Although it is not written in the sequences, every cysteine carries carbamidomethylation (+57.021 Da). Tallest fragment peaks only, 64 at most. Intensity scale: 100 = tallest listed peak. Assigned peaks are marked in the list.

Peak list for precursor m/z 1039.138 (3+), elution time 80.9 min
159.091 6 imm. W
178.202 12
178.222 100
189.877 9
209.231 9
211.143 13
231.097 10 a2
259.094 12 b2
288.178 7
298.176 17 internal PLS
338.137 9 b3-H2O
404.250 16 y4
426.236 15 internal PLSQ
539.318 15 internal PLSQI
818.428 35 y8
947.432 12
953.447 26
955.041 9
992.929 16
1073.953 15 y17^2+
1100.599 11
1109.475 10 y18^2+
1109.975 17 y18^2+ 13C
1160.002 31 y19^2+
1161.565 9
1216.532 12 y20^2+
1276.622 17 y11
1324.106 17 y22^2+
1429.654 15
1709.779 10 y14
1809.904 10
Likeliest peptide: EEPLSQITAYCNSCWDTK(gg)GLEDSVAK 90%
Molecular formula: C131H203N35O49S2
Calculated monoisotopic mass: 3114.3910 Da
Bond coverage: 10 of 25
Source protein: E3 ubiquitin-protein ligase RNF213 (RNF213, Q63HN8)
Taxon: Homo sapiens
Observed mass: 3114.392 Da
Residues the ladder does not order: P3-L4, S5-Q6, Y10-N12, S13-W15, D16-K18, G19-D22, S23-K26

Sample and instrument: Sample species: Homo sapiens. Conditions of this sample: strain: HEK293T; material: cells; genotype: mysterin ATPase mutant (K2426A/K2775A) overexpression; extract: K-ε-GG ubiquitin remnant peptide enrichment. Proteins were subjected to digestion with trypsin. Instrument = Orbitrap Fusion Lumos; fragmentation = HCD.